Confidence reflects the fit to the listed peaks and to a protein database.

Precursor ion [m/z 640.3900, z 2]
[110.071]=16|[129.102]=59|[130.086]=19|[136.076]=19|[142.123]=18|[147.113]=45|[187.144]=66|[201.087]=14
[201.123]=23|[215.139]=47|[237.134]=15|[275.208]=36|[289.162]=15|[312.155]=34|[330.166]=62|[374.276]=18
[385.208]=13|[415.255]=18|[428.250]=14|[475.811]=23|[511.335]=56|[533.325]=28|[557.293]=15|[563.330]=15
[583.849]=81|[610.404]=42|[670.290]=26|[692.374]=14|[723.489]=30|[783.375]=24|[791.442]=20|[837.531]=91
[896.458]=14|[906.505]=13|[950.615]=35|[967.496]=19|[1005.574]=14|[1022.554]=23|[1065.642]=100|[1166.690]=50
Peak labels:
  147.113 y1 +K
  275.208 y2 +K
  374.276 y3 +V
  511.335 y4 +H
  610.404 y5 +V
  723.489 y6 +L
  837.531 y7 +N
  950.615 y8 +I
  475.811 y8++
  1065.642 y9 +D
  533.325 y9++
  1166.690 y10 +T
  583.849 y10++
  215.139 b2 +IT
  330.166 b3 +D
  557.293 b5 +IN
  906.505 b8 +LVH
  1005.574 b9 +V
  129.102 y1-H2O
  130.086 y1-NH3
  312.155 b3-H2O
  187.144 a2
  237.134 int VH
  110.071 immonium H
Interpretation: ITDINLVHVKK - 99%
Modified residues: none
Theoretical neutral mass: 1278.7660 Da
Protein match: Carbonic anhydrase (cynT, A0AA86AN79)
Position in protein: 117-127
Species: Sulfurospirillum multivorans

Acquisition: Organisms in this study: Sulfurospirillum multivorans and Sulfurospirillum cavolei NBRC 109482. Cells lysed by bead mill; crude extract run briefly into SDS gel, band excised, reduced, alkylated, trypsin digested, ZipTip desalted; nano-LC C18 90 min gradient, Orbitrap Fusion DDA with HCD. Conditions of this sample: material: cells; extract: crude extract, short SDS gel cleanup. The digesting enzyme was trypsin. Acquisition: HCD on Orbitrap Fusion.